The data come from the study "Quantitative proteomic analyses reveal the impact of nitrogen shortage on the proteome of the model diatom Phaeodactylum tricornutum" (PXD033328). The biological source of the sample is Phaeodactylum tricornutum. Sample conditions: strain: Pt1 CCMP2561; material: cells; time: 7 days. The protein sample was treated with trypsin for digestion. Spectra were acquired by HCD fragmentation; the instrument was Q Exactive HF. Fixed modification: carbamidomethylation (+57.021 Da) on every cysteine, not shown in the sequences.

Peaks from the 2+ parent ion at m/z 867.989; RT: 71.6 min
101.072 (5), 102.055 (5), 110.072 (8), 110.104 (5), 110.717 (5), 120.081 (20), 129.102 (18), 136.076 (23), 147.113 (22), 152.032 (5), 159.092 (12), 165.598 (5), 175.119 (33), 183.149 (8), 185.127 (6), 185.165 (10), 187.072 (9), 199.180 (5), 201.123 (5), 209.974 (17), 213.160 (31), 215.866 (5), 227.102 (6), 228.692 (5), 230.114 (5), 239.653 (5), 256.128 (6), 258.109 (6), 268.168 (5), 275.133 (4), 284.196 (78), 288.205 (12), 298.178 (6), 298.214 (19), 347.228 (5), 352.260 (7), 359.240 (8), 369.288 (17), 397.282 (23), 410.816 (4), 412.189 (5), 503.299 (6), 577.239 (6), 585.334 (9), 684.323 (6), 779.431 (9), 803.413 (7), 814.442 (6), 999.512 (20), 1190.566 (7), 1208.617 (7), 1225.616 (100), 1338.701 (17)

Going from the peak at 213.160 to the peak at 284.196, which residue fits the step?
The difference is 71.036, which corresponds to alanine (A), residue mass 71.037.

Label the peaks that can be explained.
[(175.119, "y1 +R"), (288.205, "y2 +L"), (359.240, "y3 +A"), (585.334, "y5 +PE"), (814.442, "y7 +QT"), (999.512, "y9 +GQ"), (1225.616, "y11 +PE"), (1338.701, "y12 +L"), (213.160, "b2 +LV"), (284.196, "b3 +A"), (397.282, "b4 +L"), (185.165, "a2"), (369.288, "a4"), (185.127, "int(AL)"), (187.072, "int(EG)"), (227.102, "int(PE)"), (230.114, "int(QT)"), (298.214, "int(ALL)"), (101.072, "imm Q"), (102.055, "imm E")]

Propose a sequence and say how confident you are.
LVALLPEGQQTPEALR
Match probability: 99%
Other contenders: nothing close

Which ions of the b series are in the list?
b2, b3 and b4.

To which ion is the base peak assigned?
m/z 1225.616 is due to y11, that is, the last 11 residues (PEGQQTPEALR), charge 1+.